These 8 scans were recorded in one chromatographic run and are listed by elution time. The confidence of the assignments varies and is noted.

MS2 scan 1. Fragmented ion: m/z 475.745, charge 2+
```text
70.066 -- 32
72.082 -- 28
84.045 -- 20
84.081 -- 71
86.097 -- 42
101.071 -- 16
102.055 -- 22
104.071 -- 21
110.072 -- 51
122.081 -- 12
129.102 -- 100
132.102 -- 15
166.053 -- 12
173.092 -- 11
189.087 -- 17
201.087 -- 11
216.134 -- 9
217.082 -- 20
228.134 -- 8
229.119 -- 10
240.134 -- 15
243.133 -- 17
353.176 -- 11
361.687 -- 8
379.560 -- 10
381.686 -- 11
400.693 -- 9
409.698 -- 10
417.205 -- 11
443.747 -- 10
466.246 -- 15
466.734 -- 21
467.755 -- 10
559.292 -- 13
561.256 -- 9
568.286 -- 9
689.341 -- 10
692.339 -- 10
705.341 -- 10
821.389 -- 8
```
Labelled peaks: nothing assigned
Plausible peptides: no peptide assigned

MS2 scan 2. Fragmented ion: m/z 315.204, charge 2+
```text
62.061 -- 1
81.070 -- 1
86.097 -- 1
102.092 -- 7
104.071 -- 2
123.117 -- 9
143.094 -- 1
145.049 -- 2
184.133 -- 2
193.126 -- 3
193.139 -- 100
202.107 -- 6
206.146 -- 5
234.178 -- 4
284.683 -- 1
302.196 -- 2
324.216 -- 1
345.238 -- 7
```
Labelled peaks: nothing assigned
Plausible peptides: not identified

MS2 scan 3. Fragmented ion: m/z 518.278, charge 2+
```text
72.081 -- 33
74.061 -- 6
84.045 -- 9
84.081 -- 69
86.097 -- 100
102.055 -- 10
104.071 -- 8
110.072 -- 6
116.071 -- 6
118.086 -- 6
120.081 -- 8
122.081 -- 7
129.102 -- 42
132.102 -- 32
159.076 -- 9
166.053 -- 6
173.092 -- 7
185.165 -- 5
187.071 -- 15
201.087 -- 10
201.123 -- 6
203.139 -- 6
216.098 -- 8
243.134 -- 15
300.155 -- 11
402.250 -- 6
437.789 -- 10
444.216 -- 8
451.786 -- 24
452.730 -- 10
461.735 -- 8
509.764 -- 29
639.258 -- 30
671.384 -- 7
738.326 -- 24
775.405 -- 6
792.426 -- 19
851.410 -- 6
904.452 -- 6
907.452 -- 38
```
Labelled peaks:
ion	m/z
immonium E-H2O	84.045
immonium K-NH3	84.081
immonium L/I	86.097
immonium E	102.055
immonium F	120.081
y1	132.102
y2-H2O	243.134
b7-NH3²⁺	444.216
b7²⁺	452.730
precursor-NH3²⁺	509.764
b6	775.405
y6	792.426
b7	904.452
y7	907.452
Plausible peptides:
  KDFQQKEL, highly likely, 85%
Mods: none
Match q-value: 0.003

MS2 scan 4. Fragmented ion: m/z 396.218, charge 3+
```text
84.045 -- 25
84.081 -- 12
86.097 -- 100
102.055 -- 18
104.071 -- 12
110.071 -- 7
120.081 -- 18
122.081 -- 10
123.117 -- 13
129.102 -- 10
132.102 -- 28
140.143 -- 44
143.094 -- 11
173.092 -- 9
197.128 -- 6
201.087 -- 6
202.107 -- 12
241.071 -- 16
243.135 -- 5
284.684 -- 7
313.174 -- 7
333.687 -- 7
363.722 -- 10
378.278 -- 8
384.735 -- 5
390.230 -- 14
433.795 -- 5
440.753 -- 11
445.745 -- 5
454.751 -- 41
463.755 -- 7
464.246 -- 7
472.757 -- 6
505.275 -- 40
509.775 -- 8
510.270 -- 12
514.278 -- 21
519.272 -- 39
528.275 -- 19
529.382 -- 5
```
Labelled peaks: nothing assigned
Plausible peptides: no peptide assigned

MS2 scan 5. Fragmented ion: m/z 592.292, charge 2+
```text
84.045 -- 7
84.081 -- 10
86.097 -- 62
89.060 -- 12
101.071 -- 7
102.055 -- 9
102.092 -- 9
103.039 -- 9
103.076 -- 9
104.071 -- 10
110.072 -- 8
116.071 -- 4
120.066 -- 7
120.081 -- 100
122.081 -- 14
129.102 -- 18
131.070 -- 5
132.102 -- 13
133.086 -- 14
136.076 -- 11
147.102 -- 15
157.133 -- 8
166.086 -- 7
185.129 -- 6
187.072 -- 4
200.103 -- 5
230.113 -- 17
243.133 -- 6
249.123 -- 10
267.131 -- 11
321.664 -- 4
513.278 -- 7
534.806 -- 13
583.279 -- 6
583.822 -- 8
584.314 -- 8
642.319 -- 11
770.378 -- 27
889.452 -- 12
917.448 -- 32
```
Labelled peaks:
ion	m/z
immonium E-H2O	84.045
immonium L/I	86.097
immonium Q	101.071
y1-H2O	102.055
y1	120.066
immonium F	120.081
internal IE	243.133
y2-H2O	249.123
y2	267.131
b5²⁺	321.664
b4	513.278
precursor-H2O²⁺	583.279
b5	642.319
b6	770.378
a7	889.452
b7	917.448
Plausible peptides:
  RENIEQFFT, highly likely, 90%
Mods: none
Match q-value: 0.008

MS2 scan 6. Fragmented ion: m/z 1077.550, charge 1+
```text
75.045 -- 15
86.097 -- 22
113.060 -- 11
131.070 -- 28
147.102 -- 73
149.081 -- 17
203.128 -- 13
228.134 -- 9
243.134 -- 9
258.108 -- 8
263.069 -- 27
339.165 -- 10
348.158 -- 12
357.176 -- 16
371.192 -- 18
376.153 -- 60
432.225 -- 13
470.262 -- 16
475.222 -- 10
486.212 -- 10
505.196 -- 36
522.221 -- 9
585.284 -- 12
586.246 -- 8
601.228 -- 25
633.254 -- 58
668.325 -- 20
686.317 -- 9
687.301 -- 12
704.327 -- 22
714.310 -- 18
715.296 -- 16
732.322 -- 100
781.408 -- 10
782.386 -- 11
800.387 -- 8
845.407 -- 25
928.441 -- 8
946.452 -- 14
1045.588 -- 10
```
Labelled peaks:
ion	m/z
immonium L/I	86.097
internal QV	228.134
internal IE	243.134
internal EQ	258.108
b2	263.069
internal EQV-H2O	339.165
a3	348.158
internal EQV	357.176
internal IEQ	371.192
b3	376.153
internal IEQV	470.262
b4	505.196
b5	633.254
b6-CH4SO	668.325
a6	704.327
b6-H2O	714.310
b6-NH3	715.296
b6	732.322
b7-CH4SO	781.408
b7	845.407
b8-H2O	928.441
b8	946.452
Plausible peptides:
  M[Oxidation]DIEQVITL, almost certain, 98%
Mods: oxidation on M1
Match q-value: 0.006

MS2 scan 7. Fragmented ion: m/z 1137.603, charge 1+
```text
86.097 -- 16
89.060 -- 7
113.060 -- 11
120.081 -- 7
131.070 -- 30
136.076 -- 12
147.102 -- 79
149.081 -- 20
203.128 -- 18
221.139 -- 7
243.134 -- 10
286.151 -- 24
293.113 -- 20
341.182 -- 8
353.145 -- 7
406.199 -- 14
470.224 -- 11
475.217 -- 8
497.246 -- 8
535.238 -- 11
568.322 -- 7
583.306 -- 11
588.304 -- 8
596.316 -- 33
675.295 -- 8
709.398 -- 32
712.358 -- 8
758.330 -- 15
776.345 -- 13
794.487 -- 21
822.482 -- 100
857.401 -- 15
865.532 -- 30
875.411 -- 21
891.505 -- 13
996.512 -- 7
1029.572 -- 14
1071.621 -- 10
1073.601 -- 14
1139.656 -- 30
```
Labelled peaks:
ion	m/z
immonium L/I	86.097
immonium Y	136.076
b2	293.113
b3	406.199
b4	535.238
b6-H2O	675.295
b7-H2O	776.345
b8-H2O	875.411
Plausible peptides:
  YELEGTTVLL, highly likely, 85%
Mods: none
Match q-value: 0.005

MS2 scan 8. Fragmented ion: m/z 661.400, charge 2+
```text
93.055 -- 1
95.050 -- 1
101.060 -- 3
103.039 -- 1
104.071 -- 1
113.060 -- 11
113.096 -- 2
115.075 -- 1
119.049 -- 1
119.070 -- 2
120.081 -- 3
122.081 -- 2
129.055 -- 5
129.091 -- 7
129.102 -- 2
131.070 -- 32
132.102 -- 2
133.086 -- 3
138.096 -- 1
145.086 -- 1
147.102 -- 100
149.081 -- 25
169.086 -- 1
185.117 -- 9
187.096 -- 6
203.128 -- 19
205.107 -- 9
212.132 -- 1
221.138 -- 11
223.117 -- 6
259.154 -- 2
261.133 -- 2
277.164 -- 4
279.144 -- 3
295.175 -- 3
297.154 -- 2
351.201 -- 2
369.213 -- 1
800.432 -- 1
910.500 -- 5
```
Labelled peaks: nothing assigned
Plausible peptides: no reliable match

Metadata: The sample was prepared from Homo sapiens. Recorded for this sample: strain: HMy2.C1R transfected with HLA-B*40:02; material: B lymphoblastoid cells; extract: HLA class I-bound peptides (W6/32 immunoaffinity, acid elution). Enzyme: none (no digestion step). Fragmentation by HCD; spectra measured on Q Exactive.